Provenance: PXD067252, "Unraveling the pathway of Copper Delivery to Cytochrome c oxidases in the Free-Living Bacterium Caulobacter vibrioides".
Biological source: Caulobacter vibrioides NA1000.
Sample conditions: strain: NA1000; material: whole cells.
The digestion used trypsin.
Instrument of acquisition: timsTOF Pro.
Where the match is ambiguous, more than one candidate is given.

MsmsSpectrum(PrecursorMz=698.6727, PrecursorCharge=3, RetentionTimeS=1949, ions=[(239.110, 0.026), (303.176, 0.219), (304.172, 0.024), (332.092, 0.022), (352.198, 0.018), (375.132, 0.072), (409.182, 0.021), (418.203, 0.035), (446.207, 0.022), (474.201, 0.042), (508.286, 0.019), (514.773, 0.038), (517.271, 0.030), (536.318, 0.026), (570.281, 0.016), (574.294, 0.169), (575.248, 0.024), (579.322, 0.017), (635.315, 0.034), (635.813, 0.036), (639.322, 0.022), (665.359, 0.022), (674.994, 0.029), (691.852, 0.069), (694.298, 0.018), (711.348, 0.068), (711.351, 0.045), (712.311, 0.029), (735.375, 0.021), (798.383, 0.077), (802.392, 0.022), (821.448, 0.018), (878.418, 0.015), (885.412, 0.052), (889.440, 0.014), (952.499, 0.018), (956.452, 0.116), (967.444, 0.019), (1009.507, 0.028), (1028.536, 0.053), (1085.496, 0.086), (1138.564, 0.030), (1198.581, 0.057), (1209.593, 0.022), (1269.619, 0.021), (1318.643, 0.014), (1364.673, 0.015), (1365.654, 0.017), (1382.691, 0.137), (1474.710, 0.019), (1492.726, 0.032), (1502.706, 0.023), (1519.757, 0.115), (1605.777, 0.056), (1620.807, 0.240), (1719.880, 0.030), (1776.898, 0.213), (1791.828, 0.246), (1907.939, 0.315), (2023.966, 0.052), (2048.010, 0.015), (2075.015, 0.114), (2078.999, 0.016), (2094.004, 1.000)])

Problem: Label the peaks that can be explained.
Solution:
  303.176 y2
  418.203 y3
  517.271 y4
  574.294 y5
  711.351 y6
  798.383 y7
  885.412 y8
  956.452 y9
  1085.496 y10
  1198.581 y11
  1269.619 y12
  635.315 y12^2
  1382.691 y13
  691.852 y13^2
  1519.757 y14
  1620.807 y15
  1719.880 y16
  1776.898 y17
  1907.939 y18
  674.994 y19^3
  375.132 b4
  474.201 b5
  575.248 b6
  712.311 b7
  1009.507 b10
  1138.564 b11
  1209.593 b12
  1791.828 b18
  802.392 y15-NH3^2
  694.298 b7-H2O
  878.418 b9-H2O
  1365.654 b14-H2O
  1502.706 b15-H2O
  446.207 a5
  2094.004 precursor
  352.198 int THL
  409.182 int HGVD
  635.813 y12^2 13C

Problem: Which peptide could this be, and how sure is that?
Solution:
  ADMGVTHLALEASSHGVDQR (prob. 99%)